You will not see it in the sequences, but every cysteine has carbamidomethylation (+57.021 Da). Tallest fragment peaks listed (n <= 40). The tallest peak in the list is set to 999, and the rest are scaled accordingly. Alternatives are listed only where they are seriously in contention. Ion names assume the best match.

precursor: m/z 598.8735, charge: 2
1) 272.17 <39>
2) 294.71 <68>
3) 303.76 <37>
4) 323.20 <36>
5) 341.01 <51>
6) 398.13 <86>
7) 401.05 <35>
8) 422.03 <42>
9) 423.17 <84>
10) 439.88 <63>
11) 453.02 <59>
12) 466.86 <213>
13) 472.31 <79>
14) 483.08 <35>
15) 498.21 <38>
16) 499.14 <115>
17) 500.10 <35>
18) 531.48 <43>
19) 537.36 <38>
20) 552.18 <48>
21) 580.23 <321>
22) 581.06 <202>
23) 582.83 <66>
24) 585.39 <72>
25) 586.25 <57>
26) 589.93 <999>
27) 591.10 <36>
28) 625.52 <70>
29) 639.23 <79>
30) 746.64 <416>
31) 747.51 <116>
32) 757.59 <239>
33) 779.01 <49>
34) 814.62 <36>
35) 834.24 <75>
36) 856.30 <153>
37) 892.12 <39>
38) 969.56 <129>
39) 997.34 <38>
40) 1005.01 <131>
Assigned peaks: 401.05 -> y3 +LIR, 472.31 -> y4 +A, 585.39 -> y5 +I, 757.59 -> y7 +GD, 856.30 -> y8 +V, 969.56 -> y9 +I, 341.01 -> b3 +QVI, 323.20 -> b3-H2O, 423.17 -> b4-NH3, 589.93 -> precursor-H2O(2+)
Match: QVIVGDIALIR
Estimated confidence: 99%
Lower-ranked matches: none close
Modified residues: none
Calculated mass: 1195.7289 Da
Precursor mass error: +3.0 ppm
Matched intensity: 41%
Bond coverage: 6 of 10
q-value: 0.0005
From protein: Transcriptional regulator (C8U37_105101, A0A2T5IN35)
Location: 35-45
Measured neutral mass: 1195.732 Da

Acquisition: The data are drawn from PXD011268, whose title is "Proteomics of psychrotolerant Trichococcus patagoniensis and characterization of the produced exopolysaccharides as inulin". Sample source (organism): Trichococcus patagoniensis. Sample details: strain: DSM 18806T; material: cells; treatment: growth at 30 °C; extract: French press lysate, in-gel tryptic digest; fraction: gel slice d. Proteolytic enzyme: trypsin. Acquisition: CID on LTQ Orbitrap. Fragment masses are of low resolution, good to about 0.5 m/z.